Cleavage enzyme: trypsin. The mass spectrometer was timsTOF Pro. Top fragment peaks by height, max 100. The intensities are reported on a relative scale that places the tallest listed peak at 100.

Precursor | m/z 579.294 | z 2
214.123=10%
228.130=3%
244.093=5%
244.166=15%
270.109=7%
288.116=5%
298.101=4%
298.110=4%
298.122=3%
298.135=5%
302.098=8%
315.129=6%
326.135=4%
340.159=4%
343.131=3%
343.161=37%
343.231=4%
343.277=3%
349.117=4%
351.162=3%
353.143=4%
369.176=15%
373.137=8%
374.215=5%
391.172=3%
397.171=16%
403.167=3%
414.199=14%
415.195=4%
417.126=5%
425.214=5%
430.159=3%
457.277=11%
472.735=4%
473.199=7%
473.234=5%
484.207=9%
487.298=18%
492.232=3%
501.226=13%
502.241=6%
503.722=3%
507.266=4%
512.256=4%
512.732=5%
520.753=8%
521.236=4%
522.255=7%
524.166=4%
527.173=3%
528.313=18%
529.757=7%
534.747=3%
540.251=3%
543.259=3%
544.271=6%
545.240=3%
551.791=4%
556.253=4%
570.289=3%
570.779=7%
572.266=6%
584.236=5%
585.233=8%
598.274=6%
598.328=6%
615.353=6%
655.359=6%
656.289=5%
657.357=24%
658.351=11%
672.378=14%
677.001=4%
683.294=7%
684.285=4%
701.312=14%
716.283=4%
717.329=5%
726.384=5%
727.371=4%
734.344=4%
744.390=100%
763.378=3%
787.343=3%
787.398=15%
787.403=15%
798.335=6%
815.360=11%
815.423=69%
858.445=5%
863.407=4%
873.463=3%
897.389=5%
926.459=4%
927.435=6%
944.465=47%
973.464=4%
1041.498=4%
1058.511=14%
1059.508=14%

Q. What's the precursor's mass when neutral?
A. Computed: 1156.573 Da. Method: (m/z − 1.00728) × 2.

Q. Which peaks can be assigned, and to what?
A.
244.166 y2
343.231 y3
457.277 y4
528.313 y5
657.357 y6
744.390 y7
815.423 y8
944.465 y9
472.735 y9^2+
1058.511 y10
529.757 y10^2+
343.161 b3
414.199 b4
501.226 b5
701.312 b7
815.360 b8
726.384 y7-18
727.371 y7-17
926.459 y9-18
927.435 y9-17
1041.498 y10-17
520.753 y10-18^2+
521.236 y10-17^2+
326.135 b3-17
397.171 b4-17
484.207 b5-17
683.294 b7-18
684.285 b7-17
798.335 b8-17
897.389 b9-17
473.234 a5
570.289 precursor-18^2+
570.779 precursor-17^2+
244.093 int. NE
270.109 int. EAS-18
288.116 int. EAS
315.129 int. NEA
1059.508 y10 isotope

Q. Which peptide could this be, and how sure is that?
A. VNEASEANVPK
Confidence in the match: confident
Likely interfering peptide: ADDADGQLAGAR/2 at m/z 580.27, with b3 302.098, b4 373.137, y4 374.215, y5 487.298, y6 615.353, y7 672.378, y8 787.403, y9 858.445, y10 973.464